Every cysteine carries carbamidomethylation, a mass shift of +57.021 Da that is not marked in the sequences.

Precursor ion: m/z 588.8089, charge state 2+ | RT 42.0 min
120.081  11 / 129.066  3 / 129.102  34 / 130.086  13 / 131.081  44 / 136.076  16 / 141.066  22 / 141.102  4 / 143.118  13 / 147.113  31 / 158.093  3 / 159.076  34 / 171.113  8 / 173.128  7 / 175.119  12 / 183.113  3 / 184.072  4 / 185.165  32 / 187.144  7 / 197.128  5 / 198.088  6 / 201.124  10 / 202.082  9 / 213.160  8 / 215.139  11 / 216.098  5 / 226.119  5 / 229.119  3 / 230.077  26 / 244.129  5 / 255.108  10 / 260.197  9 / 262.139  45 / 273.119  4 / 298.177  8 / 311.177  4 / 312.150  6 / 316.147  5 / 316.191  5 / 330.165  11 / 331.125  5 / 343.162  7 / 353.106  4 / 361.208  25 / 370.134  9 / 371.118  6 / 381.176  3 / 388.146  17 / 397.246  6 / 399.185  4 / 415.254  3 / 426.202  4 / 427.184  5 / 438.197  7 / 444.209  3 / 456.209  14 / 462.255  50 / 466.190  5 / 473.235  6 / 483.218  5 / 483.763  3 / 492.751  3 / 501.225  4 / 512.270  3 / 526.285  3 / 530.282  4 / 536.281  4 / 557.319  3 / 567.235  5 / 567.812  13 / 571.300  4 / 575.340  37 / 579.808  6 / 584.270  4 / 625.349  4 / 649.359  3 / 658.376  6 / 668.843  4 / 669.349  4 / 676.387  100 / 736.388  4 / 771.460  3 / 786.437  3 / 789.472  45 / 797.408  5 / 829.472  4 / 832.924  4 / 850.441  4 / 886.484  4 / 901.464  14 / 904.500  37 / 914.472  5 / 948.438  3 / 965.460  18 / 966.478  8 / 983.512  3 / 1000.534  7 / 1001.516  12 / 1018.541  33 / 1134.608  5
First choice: GTNDLTLTVDK [99%]
Mods: none
Error: -0.1 ppm
Explained intensity: 69%
Bonds covered: 9 of 10
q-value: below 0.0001
Stretches of unproven order: G1-T2
Peaks accounted for:
  147.113 y1
  262.139 y2
  361.208 y3
  462.255 y4
  575.340 y5
  676.387 y6
  789.472 y7
  904.500 y8
  1018.541 y9
  159.076 b2
  273.119 b3
  388.146 b4
  501.225 b5
  129.102 y1-H2O
  130.086 y1-NH3
  244.129 y2-H2O
  658.376 y6-H2O
  771.460 y7-H2O
  886.484 y8-H2O
  1000.534 y9-H2O
  1001.516 y9-NH3
  141.066 b2-H2O
  255.108 b3-H2O
  370.134 b4-H2O
  371.118 b4-NH3
  483.218 b5-H2O
  584.270 b6-H2O
  131.081 a2
  473.235 a5
  579.808 precursor-H2O 2+
  173.128 TV-CO internal
  183.113 TV-H2O internal
  187.144 LT-CO internal
  197.128 LT-H2O internal
  198.088 TN-H2O internal
  201.124 TV internal
  202.082 ND-CO internal
  215.139 LT internal
  216.098 TN internal
  229.119 DL internal
  230.077 ND internal
  330.165 DLT internal
  331.125 TND internal
  343.162 NDL internal
  415.254 TLTV internal
  444.209 TNDL internal

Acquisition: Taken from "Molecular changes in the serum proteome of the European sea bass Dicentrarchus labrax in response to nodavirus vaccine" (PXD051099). The sample analysed here came from Dicentrarchus labrax. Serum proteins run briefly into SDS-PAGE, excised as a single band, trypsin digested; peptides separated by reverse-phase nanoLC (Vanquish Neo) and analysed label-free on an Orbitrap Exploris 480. Conditions of this sample: material: blood serum. Cleavage enzyme: trypsin. Instrument used: Orbitrap Exploris 480.